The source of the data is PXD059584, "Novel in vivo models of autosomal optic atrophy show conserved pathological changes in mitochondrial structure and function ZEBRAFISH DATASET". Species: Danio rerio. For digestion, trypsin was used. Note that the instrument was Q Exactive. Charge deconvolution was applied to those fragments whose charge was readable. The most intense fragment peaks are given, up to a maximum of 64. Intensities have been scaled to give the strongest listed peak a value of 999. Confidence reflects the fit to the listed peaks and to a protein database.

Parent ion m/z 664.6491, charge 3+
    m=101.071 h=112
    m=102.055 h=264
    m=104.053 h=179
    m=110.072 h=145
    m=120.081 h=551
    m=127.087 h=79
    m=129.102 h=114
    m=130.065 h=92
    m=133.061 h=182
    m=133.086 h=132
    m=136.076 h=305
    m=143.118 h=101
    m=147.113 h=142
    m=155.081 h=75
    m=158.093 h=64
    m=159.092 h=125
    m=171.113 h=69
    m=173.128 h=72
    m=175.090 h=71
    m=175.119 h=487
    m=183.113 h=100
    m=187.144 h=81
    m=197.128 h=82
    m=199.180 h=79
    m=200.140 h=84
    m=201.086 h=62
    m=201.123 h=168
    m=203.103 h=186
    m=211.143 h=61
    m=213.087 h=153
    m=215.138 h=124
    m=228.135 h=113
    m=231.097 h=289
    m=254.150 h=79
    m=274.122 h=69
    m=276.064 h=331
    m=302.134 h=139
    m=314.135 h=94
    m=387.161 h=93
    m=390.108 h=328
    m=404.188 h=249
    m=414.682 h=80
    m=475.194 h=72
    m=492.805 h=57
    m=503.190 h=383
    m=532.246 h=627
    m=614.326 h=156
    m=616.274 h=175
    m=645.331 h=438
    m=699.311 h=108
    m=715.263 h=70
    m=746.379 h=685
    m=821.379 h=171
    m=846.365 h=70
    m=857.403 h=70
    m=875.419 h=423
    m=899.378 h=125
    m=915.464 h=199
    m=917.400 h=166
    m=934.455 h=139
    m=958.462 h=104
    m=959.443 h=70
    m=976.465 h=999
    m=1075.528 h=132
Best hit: DC[+57.0215]NLITEAVTETLQNDR (prob. 0.99)
Modified residues: carbamidomethylation on C2; Precursor mass error: -0.6 ppm; Intensity explained: 70%; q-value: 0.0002; Organism: Danio rerio
Assigned peaks: y8 976.465, y6 746.379, y4 532.246, y1 175.119, y5 645.331, y7 875.419, b4 503.190, b2 276.064, b3 390.108, int. TE 231.097, imm(E) 102.055, y3 404.188, int. TE-CO 203.103, b5 616.274, int. VT 201.123, b8 917.400, int. TE-H2O 213.087, int. TEA 302.134, y9 1075.528, int. IT 215.138, int. NL 228.135, imm(Q) 101.071, b6-H2O 699.311, y8-H2O 958.462, int. AV-CO 143.118, int. VT-H2O 183.113, y3-NH3 387.161, int. NL-CO 200.140, int. IT-H2O 197.128, int. IT-CO 187.144, a4 475.194, int. VT-CO 173.128, y7-H2O 857.403, y8-NH3 959.443, b7 846.365, int. AV 171.113, y1-NH3 158.093, int. EA 201.086